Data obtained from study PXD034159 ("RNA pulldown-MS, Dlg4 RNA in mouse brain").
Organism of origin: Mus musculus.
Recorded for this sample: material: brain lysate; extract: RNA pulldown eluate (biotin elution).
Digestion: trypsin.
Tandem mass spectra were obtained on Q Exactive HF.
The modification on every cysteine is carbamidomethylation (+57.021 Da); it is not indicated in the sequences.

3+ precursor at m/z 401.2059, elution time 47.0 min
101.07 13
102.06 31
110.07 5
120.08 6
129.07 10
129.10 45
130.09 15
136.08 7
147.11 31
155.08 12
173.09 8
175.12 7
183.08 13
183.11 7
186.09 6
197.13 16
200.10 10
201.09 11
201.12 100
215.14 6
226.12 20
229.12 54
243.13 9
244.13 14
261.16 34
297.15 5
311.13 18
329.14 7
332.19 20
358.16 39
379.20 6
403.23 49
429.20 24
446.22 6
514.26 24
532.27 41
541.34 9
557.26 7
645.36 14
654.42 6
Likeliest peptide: DLEAQIEAANK (0.99)
PTMs: none; Calculated mass: 1200.5986 Da; Share of listed intensity explained: 84%; Backbone bonds with an ion: 9 of 10; Protein: Myosin-10 (Myh10, Q61879); Observed mass: 1200.596 Da
Assignments: 201.12 a2, 229.12 b2, 403.23 y4, 129.10 y1-H2O, 532.27 y5, 358.16 b3, 261.16 y2, 102.06 imm. E, 147.11 y1, 429.20 b4, 514.26 y5-H2O, 332.19 y3, 311.13 int(EAQ-H2O), 130.09 y1-NH3, 244.13 y2-NH3, 645.36 y6, 101.07 imm. Q, 183.08 int(EA-H2O), 201.09 int(EA), 200.10 int(AQ), 243.13 int(LE), 173.09 int(EA-CO), 329.14 int(EAQ), 557.26 b5, 215.14 int(LE-CO), 186.09 int(AN)